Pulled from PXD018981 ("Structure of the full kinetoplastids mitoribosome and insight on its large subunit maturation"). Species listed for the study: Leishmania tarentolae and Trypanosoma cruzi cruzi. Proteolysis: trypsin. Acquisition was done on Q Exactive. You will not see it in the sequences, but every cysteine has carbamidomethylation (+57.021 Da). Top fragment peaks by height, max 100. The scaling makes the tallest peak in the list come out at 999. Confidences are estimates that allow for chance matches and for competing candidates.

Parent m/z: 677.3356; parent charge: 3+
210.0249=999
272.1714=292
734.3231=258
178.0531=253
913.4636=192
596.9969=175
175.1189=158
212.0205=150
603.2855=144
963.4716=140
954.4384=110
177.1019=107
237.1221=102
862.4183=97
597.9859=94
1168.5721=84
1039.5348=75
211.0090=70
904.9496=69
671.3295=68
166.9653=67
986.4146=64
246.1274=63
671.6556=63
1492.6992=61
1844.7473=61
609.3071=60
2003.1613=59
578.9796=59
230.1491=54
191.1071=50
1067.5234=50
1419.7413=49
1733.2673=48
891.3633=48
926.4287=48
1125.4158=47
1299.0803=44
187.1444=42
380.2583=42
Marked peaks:
y1 +R 175.1189
y5 603.2855
y6 +M 734.3231
y7 +K 862.4183
y8 +T 963.4716
y15²⁺ 913.4636
y15³⁺ 609.3071
b8 954.4384
b9 +L 1067.5234
b10 +T 1168.5721
y15-NH3²⁺ 904.9496
a2 177.1019
a9 1039.5348
parent-H2O³⁺ 671.3295
parent-NH3³⁺ 671.6556
Assignment: GFPFRDAYLTKMNEANR 90%
PTMs: none | Chemical formula: C90H136N26O26S | Calculated mass: 2028.9840 Da | Mass error: +0.5 ppm | Intensity explained: 36% | Bonds covered: 7 of 16 | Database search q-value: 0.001 | Residues the ladder does not order: G1-F2, P3-Y8, N13-N16